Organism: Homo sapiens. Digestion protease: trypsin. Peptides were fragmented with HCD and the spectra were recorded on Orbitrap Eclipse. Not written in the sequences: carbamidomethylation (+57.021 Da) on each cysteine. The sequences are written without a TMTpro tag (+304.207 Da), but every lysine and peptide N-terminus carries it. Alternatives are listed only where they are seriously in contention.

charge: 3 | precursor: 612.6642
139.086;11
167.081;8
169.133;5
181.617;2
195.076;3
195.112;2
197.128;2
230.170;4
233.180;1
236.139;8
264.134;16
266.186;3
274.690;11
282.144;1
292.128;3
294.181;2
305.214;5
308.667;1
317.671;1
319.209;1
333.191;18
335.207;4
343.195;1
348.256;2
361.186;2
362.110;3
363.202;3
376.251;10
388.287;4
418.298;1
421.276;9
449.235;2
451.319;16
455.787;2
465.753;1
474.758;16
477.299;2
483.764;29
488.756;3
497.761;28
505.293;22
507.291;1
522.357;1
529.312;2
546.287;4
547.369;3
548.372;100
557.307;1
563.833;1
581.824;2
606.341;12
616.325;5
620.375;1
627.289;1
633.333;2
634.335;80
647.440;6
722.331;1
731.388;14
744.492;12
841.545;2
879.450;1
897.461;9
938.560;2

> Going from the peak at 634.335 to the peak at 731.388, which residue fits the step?
Here the gap is 97.053, a match for proline (P) with its residue mass of 97.053.

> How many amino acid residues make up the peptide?
It contains 11 residues.

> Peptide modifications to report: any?
Yes, specifically phosphorylation on S6.

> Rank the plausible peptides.
AEEPPS[Phospho]PPVPK [99%]

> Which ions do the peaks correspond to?
451.319: y1 | 548.372: y2 | 274.690: y2 2+ | 647.440: y3 | 744.492: y4 | 841.545: y5 | 421.276: y5 2+ | 376.251: b1 | 505.293: b2 | 634.335: b3 | 731.388: b4 | 455.787: y6-H3PO4 2+ | 616.325: b3-H2O | 897.461: b6-H3PO4 | 348.256: a1 | 477.299: a2 | 606.341: a3 | 169.133: int PV-CO | 195.112: int PP | 197.128: int PV | 294.181: int PPV | 362.110: int PPS[Phospho] | 305.214: tag ion

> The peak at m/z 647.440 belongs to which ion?
Identity of m/z 647.440: y3 - the last 3 residues (VPK), charge 1+.

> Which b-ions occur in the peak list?
b1, b2, b3 and b4.